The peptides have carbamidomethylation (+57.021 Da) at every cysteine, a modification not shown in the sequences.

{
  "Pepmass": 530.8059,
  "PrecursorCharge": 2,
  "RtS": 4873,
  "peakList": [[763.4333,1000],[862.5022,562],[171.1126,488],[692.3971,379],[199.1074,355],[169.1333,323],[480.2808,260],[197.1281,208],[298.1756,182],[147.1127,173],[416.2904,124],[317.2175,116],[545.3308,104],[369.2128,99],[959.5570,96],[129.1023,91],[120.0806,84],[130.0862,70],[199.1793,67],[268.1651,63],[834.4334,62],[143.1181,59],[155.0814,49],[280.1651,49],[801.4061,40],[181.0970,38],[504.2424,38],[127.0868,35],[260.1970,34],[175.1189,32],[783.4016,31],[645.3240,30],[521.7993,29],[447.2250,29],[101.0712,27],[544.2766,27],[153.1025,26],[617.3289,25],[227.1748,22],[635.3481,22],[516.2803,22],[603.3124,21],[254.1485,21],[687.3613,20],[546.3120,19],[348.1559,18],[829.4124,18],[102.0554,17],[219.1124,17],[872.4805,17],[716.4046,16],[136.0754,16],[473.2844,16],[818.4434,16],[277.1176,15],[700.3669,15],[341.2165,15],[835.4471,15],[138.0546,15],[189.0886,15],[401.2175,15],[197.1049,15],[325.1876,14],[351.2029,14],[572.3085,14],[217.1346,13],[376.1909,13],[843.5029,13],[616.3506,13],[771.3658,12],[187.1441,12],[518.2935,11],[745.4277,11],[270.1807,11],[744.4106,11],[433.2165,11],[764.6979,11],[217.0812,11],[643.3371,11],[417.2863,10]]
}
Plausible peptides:
  TPVAFEVGIK (99%)
Mods: none
Chemical formula: C50H81N11O14
Share of listed intensity explained: 86%
Bond coverage: 9 of 9
Order not shown by the fragments: none
Ions assigned: 102.0554 -> immonium E, 120.0806 -> immonium F, 129.1023 -> y1-H2O, 130.0862 -> y1-NH3, 147.1127 -> y1, 169.1333 -> internal PV-CO, 171.1126 -> a2, 181.0970 -> b2-H2O, 197.1281 -> internal PV, 199.1074 -> b2, 219.1124 -> internal AF, 260.1970 -> y2, 268.1651 -> internal PVA, 270.1807 -> a3, 277.1176 -> internal FE, 280.1651 -> b3-H2O, 298.1756 -> b3, 317.2175 -> y3, 341.2165 -> a4, 348.1559 -> internal AFE, 351.2029 -> b4-H2O, 369.2128 -> b4, 416.2904 -> y4, 447.2250 -> internal VAFE, 480.2808 -> y9 2+, 516.2803 -> b5, 521.7993 -> precursor-H2O 2+, 544.2766 -> internal PVAFE, 545.3308 -> y5, 617.3289 -> a6, 645.3240 -> b6, 692.3971 -> y6, 745.4277 -> y7-H2O, 763.4333 -> y7, 783.4016 -> b8-H2O, 801.4061 -> b8, 862.5022 -> y8, 959.5570 -> y9

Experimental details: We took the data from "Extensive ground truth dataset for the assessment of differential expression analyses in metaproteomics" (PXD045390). Enzyme: trypsin. Fragmentation was carried out by HCD, with Orbitrap Exploris 480 as the instrument.